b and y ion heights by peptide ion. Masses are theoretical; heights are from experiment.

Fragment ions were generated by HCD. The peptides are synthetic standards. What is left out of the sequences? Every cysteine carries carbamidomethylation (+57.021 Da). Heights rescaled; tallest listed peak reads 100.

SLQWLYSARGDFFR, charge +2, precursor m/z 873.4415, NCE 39
175.1190 75 y1
201.1234 42 b2
322.1874 8 y2
329.1819 71 b3
434.7249 5 y7^2
469.2558 100 y3
478.2408 6 y8^2
515.2612 25 b4
559.7725 7 y9^2
584.2827 4 y4
616.3146 5 y10^2
628.3453 10 b5
641.3042 17 y5
709.3542 11 y11^2
773.3835 12 y12^2
791.4086 2 b6
829.9255 4 y13^2
955.4744 4 y8
1105.5789 4 b9
1118.5377 7 y9
1231.6218 4 y10
1277.6273 45 b11
1417.7012 3 y11
1424.6957 3 b12
1571.7642 3 b13

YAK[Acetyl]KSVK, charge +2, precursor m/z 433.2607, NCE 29
147.1128 66 y1
235.1077 31 b2
246.1812 7 y2
316.2105 14 y5^2
333.2133 25 y3
351.7291 45 y6^2
405.2133 28 b3
461.3082 25 y4
533.3082 5 b4
620.3402 14 b5
631.4138 100 y5
702.4509 98 y6
719.4086 15 b6

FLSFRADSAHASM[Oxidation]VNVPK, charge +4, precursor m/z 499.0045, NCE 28
147.1128 3 y1
244.1656 19 y2
261.1598 7 b2
499.7580 3 y9^2
549.2753 3 y15^3
556.3453 1 y5
578.2860 100 y16^3
578.7926 4 y11^2
615.9807 32 y17^3
703.3807 1 y6
790.4128 4 y7
825.8883 2 b15^2
861.4499 5 y8

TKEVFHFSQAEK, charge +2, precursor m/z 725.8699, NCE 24
147.1128 21 y1
230.1499 63 b2
276.1554 17 y2
347.1925 19 y3
359.1925 42 b3
458.2609 46 b4
475.2511 9 y4
562.2831 35 y5
588.2958 8 b10^2
605.3293 31 b5
611.2986 57 y10^2
652.8171 42 b11^2
675.3461 23 y11^2
709.3515 46 y6
742.3882 39 b6
846.4105 71 y7
889.4567 25 b7
993.4789 100 y8
1092.5472 53 y9
1104.5472 12 b9
1175.5844 16 b10
1221.5898 89 y10
1304.6270 27 b11

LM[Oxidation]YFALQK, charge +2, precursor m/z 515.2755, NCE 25
147.1128 7 y1
261.1267 31 b2
275.1714 6 y2
388.2554 5 y3
424.1901 7 b3
458.7335 15 y7^2
459.2926 9 y4
571.2585 1 b4
606.3610 18 y5
642.2956 3 b5
755.3796 3 b6
769.4243 100 y6
883.4382 1 b7
916.4597 16 y7